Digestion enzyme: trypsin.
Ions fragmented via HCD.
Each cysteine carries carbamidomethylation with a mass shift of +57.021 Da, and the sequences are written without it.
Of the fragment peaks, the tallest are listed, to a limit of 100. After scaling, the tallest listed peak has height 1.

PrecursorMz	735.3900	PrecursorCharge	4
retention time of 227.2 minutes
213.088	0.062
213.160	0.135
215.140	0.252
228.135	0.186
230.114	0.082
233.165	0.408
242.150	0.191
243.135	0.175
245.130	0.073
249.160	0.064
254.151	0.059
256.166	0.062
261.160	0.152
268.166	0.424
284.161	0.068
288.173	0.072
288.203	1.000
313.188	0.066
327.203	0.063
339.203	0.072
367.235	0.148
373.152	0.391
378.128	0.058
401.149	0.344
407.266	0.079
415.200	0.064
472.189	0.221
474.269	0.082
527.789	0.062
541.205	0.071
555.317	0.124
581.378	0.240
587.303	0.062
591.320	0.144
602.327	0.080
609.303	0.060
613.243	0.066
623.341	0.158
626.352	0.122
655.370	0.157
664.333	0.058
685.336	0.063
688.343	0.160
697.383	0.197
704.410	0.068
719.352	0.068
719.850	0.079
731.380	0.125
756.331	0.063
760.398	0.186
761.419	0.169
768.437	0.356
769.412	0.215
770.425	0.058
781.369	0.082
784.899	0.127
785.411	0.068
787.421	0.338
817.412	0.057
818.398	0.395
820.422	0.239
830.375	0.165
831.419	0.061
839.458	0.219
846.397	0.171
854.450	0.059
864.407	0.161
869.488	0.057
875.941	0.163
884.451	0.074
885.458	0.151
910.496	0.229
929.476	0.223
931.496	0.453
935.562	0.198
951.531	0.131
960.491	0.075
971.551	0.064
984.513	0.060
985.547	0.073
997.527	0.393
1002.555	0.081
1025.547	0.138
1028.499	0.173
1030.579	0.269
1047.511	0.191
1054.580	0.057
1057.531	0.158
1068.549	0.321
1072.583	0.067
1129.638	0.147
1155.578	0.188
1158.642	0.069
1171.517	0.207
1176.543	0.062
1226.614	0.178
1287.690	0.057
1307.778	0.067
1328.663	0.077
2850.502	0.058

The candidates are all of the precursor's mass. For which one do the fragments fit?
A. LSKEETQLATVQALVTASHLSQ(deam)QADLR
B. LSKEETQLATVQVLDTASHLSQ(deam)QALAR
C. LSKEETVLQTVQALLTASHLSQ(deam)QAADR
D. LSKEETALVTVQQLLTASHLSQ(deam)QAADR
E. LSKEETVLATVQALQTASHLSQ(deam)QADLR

Pick E, LSKEETVLATVQALQTASHLSQ(deam)QADLR.

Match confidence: 95%
Assignments: 288.203 (y2); 474.269 (y4); 602.327 (y5); 731.380 (y6); 818.398 (y7); 931.496 (y8); 1068.549 (y9); 1155.578 (y10); 1226.614 (y11); 664.333 (y12++); 784.899 (y14++); 820.422 (y15++); 884.451 (y16++); 984.513 (y18++); 587.303 (b5); 688.343 (b6); 787.421 (b7); 971.551 (b9); 1072.583 (b10); 719.352 (y13-H2O++); 719.850 (y13-NH3++); 875.941 (y16-NH3++); 769.412 (b7-H2O); 1054.580 (b10-H2O); 527.789 (b10-H2O++); 313.188 (int QAL)